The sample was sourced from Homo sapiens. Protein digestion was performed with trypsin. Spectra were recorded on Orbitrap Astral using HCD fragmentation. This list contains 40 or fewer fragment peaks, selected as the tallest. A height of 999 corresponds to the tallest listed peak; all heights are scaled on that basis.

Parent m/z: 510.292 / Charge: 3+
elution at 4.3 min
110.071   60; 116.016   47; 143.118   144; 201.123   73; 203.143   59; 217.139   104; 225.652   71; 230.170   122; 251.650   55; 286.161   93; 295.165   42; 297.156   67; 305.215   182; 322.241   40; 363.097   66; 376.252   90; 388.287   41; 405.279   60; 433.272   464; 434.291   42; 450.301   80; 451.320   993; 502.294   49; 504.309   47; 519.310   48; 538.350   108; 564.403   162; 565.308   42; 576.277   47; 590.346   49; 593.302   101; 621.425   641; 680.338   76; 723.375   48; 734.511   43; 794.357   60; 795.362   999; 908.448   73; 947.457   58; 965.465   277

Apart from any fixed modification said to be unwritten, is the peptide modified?
Yes, it carries a TMTpro tag on the N-terminus, carbamidomethylation on C2 and a TMTpro tag on K8.

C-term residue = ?
K (lysine).

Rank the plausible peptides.
[+304.2071]-QC[+57.0215]SDLGLK[+304.2071] [secure]

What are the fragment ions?
305.215 = cleaved tag | 363.097 = int C[+57.0215]SD | 405.279 = a1 | 433.272 = b1 | 434.291 = y1-NH3 | 451.320 = y1 | 564.403 = y2 | 565.308 = a2 | 576.277 = b2-NH3 | 593.302 = b2 | 621.425 = y3 | 680.338 = b3 | 734.511 = y4 | 795.362 = b4 | 908.448 = b5 | 947.457 = b6-H2O | 965.465 = b6

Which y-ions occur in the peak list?
y1, y2, y3 and y4.

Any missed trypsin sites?
Zero missed sites.

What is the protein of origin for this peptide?
Biglycan (BGN, P21810), residues 75 to 82.